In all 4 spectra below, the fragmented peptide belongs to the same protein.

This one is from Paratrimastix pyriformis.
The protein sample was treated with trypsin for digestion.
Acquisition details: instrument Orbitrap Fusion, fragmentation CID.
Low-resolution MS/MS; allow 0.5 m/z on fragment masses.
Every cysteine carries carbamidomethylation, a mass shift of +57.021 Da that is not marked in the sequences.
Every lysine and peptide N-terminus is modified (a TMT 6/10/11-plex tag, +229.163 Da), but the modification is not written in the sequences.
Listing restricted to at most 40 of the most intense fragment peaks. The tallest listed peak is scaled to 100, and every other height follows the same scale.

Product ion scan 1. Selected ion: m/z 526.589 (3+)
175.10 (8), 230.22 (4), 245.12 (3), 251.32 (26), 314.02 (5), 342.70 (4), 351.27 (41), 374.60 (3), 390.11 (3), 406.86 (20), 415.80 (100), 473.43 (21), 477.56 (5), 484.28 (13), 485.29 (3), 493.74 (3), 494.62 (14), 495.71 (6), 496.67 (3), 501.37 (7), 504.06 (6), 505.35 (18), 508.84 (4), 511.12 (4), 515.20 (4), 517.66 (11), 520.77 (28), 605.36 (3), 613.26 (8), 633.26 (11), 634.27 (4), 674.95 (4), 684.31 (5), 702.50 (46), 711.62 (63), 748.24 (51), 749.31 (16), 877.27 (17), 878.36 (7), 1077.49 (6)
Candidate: CNEDEAEGLRR
Probability correct: 0.99
Labelled peaks: 175.10 y1, 501.37 y4, 251.32 y4(2+), 351.27 y6(2+), 415.80 y7(2+), 473.43 y8(2+), 390.11 b1, 504.06 b2, 633.26 b3, 748.24 b4, 877.27 b5, 1077.49 b7, 702.50 b10(2+), 484.28 y4-NH3, 613.26 y5-NH3, 406.86 y7-H2O(2+), 605.36 a3, 520.77 precursor-H2O(3+), 485.29 y4-NH3 M+1, 634.27 b3 M+1, 749.31 b4 M+1, 878.36 b5 M+1

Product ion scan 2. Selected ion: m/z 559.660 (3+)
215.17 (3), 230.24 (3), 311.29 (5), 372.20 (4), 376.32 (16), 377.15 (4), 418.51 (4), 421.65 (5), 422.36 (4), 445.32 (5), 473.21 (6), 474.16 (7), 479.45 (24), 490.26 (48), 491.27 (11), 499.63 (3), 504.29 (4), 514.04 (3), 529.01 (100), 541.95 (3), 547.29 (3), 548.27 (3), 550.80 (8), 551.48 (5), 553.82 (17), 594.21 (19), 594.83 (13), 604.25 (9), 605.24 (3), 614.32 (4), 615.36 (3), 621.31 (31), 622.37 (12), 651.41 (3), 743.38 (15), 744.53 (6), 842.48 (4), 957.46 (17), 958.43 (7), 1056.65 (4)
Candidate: VTALEVDVMNK
Probability correct: 0.99
Labelled peaks: 376.32 y1, 490.26 y2, 621.31 y3, 311.29 y3(2+), 614.32 b4, 743.38 b5, 372.20 b5(2+), 842.48 b6, 421.65 b6(2+), 957.46 b7, 479.45 b7(2+), 1056.65 b8, 529.01 b8(2+), 594.21 b9(2+), 651.41 b10(2+), 604.25 y3-NH3, 553.82 precursor-H2O(3+), 377.15 y1 M+1, 491.27 y2 M+1, 605.24 y3-NH3 M+1, 622.37 y3 M+1, 744.53 b5 M+1, 958.43 b7 M+1

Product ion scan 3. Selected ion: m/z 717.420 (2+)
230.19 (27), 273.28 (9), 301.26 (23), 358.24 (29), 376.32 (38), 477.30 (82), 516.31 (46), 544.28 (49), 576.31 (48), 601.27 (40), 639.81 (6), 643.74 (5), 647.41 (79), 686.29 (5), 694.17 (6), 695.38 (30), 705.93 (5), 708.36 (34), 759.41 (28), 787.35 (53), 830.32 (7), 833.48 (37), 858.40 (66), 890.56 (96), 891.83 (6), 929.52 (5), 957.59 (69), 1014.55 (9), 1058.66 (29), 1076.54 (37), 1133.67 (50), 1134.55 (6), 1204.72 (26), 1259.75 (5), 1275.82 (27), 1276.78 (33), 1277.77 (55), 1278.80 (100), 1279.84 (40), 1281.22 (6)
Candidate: AGWGWAVTK
Probability correct: 0.99
Labelled peaks: 376.32 y1, 477.30 y2, 576.31 y3, 647.41 y4, 833.48 y5, 890.56 y6, 1076.54 y7, 1133.67 y8, 301.26 b1, 358.24 b2, 544.28 b3, 601.27 b4, 787.35 b5, 858.40 b6, 957.59 b7, 273.28 a1, 516.31 a3, 759.41 a5, 929.52 a7, 1058.66 b8 or y7-H2O, 708.36 precursor-H2O(2+), 1134.55 y8 M+1

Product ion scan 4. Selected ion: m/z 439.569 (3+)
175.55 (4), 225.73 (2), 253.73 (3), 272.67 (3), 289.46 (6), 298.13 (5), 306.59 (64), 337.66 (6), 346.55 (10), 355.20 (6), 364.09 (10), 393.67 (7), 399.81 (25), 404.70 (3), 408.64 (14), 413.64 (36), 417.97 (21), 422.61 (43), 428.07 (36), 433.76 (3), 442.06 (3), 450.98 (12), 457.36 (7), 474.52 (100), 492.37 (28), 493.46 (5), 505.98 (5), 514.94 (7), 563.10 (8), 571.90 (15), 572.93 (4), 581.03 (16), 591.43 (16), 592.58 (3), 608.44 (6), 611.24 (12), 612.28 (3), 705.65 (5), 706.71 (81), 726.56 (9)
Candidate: YVVDHGQNR
Probability correct: 0.99
Labelled peaks: 289.46 y2, 474.52 y4, 306.59 y5(2+), 726.56 y6, 364.09 y6(2+), 413.64 y7(2+), 492.37 b2, 591.43 b3, 706.71 b4, 422.61 b5(2+), 450.98 b6(2+), 514.94 b7(2+), 571.90 b8(2+), 493.46 b2 M+1, 592.58 b3 M+1

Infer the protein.
dihydropyrimidine dehydrogenase (NADP(+)) (PAPYR_2780, A0ABQ8UP25).

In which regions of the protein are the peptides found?
CNEDEAEGLRR (366-376), VTALEVDVMNK (397-407), YVVDHGQNR (413-421), AGWGWAVTK (558-566).

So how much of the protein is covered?
A total of 40 of 1051 residues (4%).